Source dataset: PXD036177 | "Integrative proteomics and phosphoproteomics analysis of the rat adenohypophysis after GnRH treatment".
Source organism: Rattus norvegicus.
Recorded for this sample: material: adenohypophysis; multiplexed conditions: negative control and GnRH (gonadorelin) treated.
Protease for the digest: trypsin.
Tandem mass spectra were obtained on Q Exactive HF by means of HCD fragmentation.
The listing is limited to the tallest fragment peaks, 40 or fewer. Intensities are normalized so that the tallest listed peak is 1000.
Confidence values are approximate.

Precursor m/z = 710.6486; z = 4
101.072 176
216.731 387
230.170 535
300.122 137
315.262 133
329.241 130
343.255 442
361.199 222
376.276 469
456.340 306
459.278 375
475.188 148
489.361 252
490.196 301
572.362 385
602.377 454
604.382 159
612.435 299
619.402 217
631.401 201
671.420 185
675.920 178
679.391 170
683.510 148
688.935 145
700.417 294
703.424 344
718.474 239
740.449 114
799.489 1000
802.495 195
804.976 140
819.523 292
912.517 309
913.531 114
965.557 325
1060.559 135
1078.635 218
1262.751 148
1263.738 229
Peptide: (tmt)-SAALQSTQSQEEFK(tmt)LEDLK(tmt)
Chance of being right: 99%
Precursor mass error: +2.4 ppm | Matched intensity: 32% | Backbone bonds with an ion: 10 of 18 | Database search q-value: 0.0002 | Neutral mass: 2838.565 Da | Stretches of unproven order: S1-A3, S6-Q8, S9-Q10, F13-E16
Fragment annotation:
  230.170 intact tag
  376.276 y1
  572.362 b4
  459.278 b3
  912.517 y11++
  700.417 b5
  489.361 y2
  675.920 y7++
  101.072 immonium Q
  604.382 y3
  804.976 y9++
  740.449 y8++
Likely co-fragmented peptide: (tmt)-LIYVTPEK(tmt)/2 at m/z 710.95, with b2 456.340, y3 602.377, b3 619.402, y4 703.424, b4 718.474, b5 819.523, y6 965.557, y7 1078.635